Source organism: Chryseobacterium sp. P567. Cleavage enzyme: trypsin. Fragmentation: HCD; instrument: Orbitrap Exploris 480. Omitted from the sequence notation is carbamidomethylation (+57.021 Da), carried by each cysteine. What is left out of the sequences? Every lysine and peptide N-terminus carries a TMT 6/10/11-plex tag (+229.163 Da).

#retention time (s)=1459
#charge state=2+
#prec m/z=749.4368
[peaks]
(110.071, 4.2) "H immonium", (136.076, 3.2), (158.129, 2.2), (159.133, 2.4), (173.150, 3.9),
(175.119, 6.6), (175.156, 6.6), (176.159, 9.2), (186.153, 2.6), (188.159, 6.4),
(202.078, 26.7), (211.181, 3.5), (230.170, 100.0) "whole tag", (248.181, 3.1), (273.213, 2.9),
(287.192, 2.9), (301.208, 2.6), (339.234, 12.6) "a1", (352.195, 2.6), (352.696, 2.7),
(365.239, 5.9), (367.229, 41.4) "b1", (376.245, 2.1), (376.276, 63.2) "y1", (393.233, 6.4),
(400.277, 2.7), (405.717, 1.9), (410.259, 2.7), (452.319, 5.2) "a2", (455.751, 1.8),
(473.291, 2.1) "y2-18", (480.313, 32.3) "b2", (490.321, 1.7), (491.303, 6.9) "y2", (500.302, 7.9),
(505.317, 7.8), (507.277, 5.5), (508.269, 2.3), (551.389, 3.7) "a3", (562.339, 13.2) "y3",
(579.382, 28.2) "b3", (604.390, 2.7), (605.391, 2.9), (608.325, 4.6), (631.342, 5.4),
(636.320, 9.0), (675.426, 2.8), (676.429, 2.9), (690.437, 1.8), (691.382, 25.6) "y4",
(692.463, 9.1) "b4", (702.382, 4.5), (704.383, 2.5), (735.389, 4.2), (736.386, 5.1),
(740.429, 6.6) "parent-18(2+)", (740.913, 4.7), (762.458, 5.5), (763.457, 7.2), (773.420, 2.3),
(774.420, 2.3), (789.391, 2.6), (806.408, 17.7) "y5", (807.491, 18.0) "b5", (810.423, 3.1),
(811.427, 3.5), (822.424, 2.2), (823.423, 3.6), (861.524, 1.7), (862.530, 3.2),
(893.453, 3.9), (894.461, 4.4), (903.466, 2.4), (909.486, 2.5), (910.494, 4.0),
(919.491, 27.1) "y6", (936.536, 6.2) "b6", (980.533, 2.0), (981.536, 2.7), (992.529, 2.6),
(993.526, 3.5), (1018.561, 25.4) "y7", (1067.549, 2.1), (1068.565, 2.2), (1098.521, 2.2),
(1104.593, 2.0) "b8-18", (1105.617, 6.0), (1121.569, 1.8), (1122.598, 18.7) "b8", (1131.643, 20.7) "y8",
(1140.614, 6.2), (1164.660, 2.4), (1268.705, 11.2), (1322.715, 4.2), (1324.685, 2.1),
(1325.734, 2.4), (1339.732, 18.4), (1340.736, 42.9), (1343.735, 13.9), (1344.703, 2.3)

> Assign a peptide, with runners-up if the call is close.
HLVIDEADK, 99%

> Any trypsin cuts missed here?
None.